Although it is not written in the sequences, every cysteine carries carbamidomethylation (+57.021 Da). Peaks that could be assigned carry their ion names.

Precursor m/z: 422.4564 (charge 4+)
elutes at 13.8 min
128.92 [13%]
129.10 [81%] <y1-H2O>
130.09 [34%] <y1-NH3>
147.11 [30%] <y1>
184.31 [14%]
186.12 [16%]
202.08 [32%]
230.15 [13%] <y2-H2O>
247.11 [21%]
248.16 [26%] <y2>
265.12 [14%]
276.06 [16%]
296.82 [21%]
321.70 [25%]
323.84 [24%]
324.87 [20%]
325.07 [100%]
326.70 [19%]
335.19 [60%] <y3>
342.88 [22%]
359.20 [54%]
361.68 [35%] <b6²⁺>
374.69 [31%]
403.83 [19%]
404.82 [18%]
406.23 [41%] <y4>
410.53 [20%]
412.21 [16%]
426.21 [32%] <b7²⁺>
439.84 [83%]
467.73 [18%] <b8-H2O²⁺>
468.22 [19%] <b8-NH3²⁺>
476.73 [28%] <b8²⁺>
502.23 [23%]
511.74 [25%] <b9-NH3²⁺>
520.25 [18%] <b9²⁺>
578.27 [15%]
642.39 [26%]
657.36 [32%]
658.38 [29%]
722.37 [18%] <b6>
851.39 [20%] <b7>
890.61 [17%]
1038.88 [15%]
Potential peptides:
1. IHREADETSNQASTK (high, 99%)
Formula: C67H111N23O28
Monoisotopic mass: 1685.7969 Da
Explained intensity: 40%
Cleavages seen: 8 of 14
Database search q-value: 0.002
Observed mass: 1685.796 Da

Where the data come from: Sample conditions: organism: Nicotiana benthamiana. Digestion: trypsin. Instrument = Orbitrap Exploris 480; fragmentation = HCD.